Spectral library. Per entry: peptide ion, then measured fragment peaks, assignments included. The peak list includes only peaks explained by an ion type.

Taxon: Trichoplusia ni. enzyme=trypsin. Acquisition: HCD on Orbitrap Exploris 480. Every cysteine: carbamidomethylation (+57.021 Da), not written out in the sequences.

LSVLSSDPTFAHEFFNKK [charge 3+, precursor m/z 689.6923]
(120.081 33.1%) <immonium F>
(129.102 55.7%) <y1-H2O>
(130.086 16.4%) <y1-NH3>
(147.113 24.5%) <y1>
(159.113 22.9%) <SV-CO internal>
(169.097 6.2%) <SV-H2O internal>
(171.113 9.1%) <PT-CO internal>
(173.128 41.7%) <a2>
(183.113 19.0%) <b2-H2O>
(185.165 22.2%) <VL-CO internal>
(187.107 18.3%) <SV internal>
(199.108 6.6%) <PT internal>
(201.123 60.1%) <b2>
(213.160 15.9%) <VL internal>
(249.124 7.5%) <TF internal>
(275.208 18.0%) <y2>
(282.181 75.7%) <b3-H2O>
(300.192 29.0%) <b3>
(389.251 9.3%) <y3>
(403.183 7.2%) <LSSD internal>
(536.319 6.6%) <y4>
(634.825 6.5%) <y10(2+)>
(674.346 13.4%) <y11-H2O(2+)>
(683.349 100.0%) <y11(2+)>
(740.864 8.4%) <y12(2+)>
(741.368 12.4%) <y12(2+)+i>
(784.381 16.2%) <y13(2+)>
(812.430 19.8%) <y6>
(818.894 7.1%) <y14-H2O(2+)>
(827.896 45.1%) <y14(2+)>
(828.398 60.1%) <y14(2+)+i>
(875.435 7.9%) <y15-H2O(2+)>
(875.934 9.5%) <y15-H2O(2+)+i>
(884.438 27.5%) <y15(2+)>
(884.938 34.6%) <y15(2+)+i>
(933.966 6.2%) <y16(2+)>
(949.487 37.1%) <y7>
(1020.522 25.5%) <y8>
(1167.593 12.7%) <y9>
(1268.643 9.9%) <y10>
(1365.696 32.8%) <y11>
Match confidence: near certain

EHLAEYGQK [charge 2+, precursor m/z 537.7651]
(129.102 46.2%) <y1-H2O>
(130.086 18.6%) <y1-NH3>
(136.076 10.5%) <immonium Y>
(147.113 25.9%) <y1>
(186.088 9.3%) <GQ internal>
(239.114 14.3%) <a2>
(249.098 100.0%) <b2-H2O>
(257.161 6.5%) <y2-H2O>
(258.144 12.1%) <y2-NH3>
(267.108 90.1%) <b2>
(275.172 7.6%) <y2>
(314.171 8.7%) <LAE internal>
(332.192 28.9%) <y3>
(362.182 23.6%) <b3-H2O>
(380.193 27.2%) <b3>
(433.220 10.3%) <b4-H2O>
(473.244 24.7%) <y8(2+)>
(495.256 27.8%) <y4>
(528.760 20.4%) <p-H2O(2+)>
(562.261 13.6%) <b5-H2O>
(580.275 7.0%) <b5>
(606.290 6.8%) <y5-H2O>
(624.300 19.9%) <y5>
(678.310 6.7%) <y6-NH3>
(695.336 69.4%) <y6>
(791.393 7.2%) <y7-NH3>
(808.420 65.5%) <y7>
Match confidence: near certain

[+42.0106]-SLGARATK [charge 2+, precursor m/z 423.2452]
(129.102 27.3%) <y1-H2O>
(130.050 5.7%) <b1>
(130.086 16.0%) <y1-NH3>
(147.113 22.8%) <y1>
(225.123 15.9%) <b2-H2O>
(243.134 3.4%) <b2>
(248.161 3.6%) <y2>
(285.167 2.5%) <GAR internal>
(300.157 4.9%) <b3>
(302.182 10.3%) <y6(2+)>
(350.212 3.2%) <y7-NH3(2+)>
(358.724 25.0%) <y7(2+)>
(414.242 5.1%) <p-H2O(2+)>
(475.298 2.8%) <y4>
(527.294 2.7%) <b5>
(546.334 8.8%) <y5>
(570.336 5.0%) <a6>
(585.348 12.0%) <y6-H2O>
(586.329 9.6%) <y6-NH3>
(598.332 3.7%) <b6>
(603.357 100.0%) <y6>
(671.386 6.0%) <a7>
(699.385 4.9%) <b7>
(716.443 17.7%) <y7>
Match confidence: near certain

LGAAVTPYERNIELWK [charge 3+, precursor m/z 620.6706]
(129.102 29.2%) <y1-H2O>
(130.086 30.4%) <y1-NH3>
(143.118 26.6%) <a2>
(147.113 48.8%) <y1>
(159.091 85.2%) <immonium W>
(171.112 100.0%) <b2>
(200.103 38.7%) <GAA internal>
(201.124 18.8%) <VT internal>
(242.150 49.8%) <b3>
(333.192 58.8%) <y2>
(446.275 16.6%) <y3>
(674.357 61.8%) <y10(2+)>
(724.881 74.6%) <y11(2+)>
(774.415 47.5%) <y12(2+)>
(809.934 38.1%) <y13(2+)>
(845.452 29.6%) <y14(2+)>
(873.969 22.1%) <y15(2+)>
(874.467 43.0%) <y15(2+)+i>
(1347.708 43.0%) <y10>
Match confidence: near certain